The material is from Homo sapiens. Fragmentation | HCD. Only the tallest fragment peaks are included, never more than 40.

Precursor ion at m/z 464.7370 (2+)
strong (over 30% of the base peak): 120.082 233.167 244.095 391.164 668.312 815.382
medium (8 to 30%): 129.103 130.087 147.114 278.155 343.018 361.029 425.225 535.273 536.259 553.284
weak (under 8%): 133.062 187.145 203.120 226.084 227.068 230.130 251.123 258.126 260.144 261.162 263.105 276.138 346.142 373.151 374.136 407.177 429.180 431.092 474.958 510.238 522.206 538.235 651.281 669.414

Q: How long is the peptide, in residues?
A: The peptide is 7 residues long.

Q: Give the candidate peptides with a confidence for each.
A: LFDQFMK [0.99]

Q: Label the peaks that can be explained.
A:
- 147.11: y1
- 278.16: y2
- 425.23: y3
- 553.28: y4
- 668.31: y5
- 815.38: y6
- 261.16: b2
- 129.10: y1-H2O
- 130.09: y1-NH3
- 260.14: y2-H2O
- 535.27: y4-H2O
- 536.26: y4-NH3
- 651.28: y5-NH3
- 233.17: a2
- 244.10: internal DQ
- 263.11: internal FD
- 276.14: internal QF
- 391.16: internal FDQ
- 407.18: internal QFM
- 522.21: internal DQFM
- 538.24: internal FDQF
- 120.08: immonium F

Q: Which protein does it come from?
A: Acyl-coenzyme A thioesterase THEM4 (THEM4, Q5T1C6), residues 60 to 66.

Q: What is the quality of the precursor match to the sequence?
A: The deviation from the calculated m/z of 464.7335 is +7.6 ppm.